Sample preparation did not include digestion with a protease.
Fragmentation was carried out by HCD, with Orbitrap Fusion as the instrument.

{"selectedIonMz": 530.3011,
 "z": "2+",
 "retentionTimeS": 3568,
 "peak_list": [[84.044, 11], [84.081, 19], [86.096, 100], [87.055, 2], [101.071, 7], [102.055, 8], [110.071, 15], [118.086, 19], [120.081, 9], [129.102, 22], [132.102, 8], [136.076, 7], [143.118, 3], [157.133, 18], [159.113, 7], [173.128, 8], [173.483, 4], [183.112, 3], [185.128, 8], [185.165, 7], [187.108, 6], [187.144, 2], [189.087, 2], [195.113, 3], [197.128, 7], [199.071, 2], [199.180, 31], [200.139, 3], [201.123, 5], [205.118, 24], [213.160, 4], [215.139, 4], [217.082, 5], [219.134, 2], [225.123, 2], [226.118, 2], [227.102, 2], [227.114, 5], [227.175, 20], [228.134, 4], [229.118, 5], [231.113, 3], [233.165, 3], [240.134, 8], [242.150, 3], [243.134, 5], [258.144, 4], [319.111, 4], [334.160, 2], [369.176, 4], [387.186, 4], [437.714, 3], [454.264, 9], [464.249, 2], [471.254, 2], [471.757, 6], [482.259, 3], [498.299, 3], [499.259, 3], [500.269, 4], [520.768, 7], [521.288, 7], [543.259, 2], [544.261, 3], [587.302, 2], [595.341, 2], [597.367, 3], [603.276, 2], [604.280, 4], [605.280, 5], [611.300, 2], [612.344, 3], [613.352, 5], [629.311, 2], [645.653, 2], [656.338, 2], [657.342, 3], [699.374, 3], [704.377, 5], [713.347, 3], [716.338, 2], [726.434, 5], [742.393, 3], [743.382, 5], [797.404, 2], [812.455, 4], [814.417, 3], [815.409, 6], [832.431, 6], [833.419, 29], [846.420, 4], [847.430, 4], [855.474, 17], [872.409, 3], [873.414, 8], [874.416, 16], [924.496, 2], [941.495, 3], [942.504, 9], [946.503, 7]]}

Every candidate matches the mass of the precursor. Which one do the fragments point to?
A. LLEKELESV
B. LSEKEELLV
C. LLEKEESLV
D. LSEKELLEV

A = LLEKELESV. b and y ion matches: 12 for A, 7 for B, 9 for C and 6 for D.

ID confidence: 99%
Peak assignments:
Imm-E-H2O	84.044
Imm-K-NH3	84.081
Imm-L/I	86.096
Imm-E	102.055
y1	118.086
y2-H2O	187.108
int(ES-CO)	189.087
int(ES-H2O)	199.071
a2	199.180
y2	205.118
int(LE-CO)	215.139
int(ES)	217.082
int(LE-H2O)	225.123
b2	227.175
int(EK-H2O)	240.134
int(LE)	243.134
int(EK)	258.144
y3	334.160
int(EKE-H2O)	369.176
int(EKE)	387.186
b8++	471.757
int(LEKE)	500.269
precursor-H2O++	521.288
b5-H2O	595.341
b5	613.352
y6	704.377
b6	726.434
y7-H2O	815.409
y7	833.419
b7	855.474
b8-H2O	924.496
b8	942.504
y8	946.503